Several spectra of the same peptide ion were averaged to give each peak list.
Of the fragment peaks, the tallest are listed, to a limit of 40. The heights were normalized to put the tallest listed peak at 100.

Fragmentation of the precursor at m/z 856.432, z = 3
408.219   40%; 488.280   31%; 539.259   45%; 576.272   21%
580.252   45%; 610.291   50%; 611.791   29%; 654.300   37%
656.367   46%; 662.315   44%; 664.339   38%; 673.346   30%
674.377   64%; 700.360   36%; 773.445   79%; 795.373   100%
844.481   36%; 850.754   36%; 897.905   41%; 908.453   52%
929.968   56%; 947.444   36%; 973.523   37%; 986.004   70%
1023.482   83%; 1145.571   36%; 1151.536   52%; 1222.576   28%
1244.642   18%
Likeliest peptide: FLVQSVVAEN[Deamidated]GVTAQDINAAMFNK
How sure: 0.99
Alternative assignments: n/a
Modified residues: deamidation on N10
Monoisotopic mass: 2566.2737 Da
Intensity explained: 76%
Order not shown by the fragments: F1-Q4, S5-V6, N10-G11, N18-A19, F22-K24
What each peak is:
  408.22 y3
  488.28 b4
  539.26 y4
  576.27 y10²⁺
  610.29 y5
  611.79 y11²⁺
  656.37 b6-H2O
  662.32 y12²⁺
  674.38 b6
  773.45 b7
  795.37 y7
  844.48 b8
  850.75 precursor-NH3³⁺
  897.91 y17²⁺
  908.45 y8
  947.44 y18²⁺
  973.52 b9
  1023.48 y9
  1145.57 b11
  1151.54 y10
  1222.58 y11
  1244.64 b12

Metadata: The sample material stems from Zea mays. The experiment used CID for fragmentation.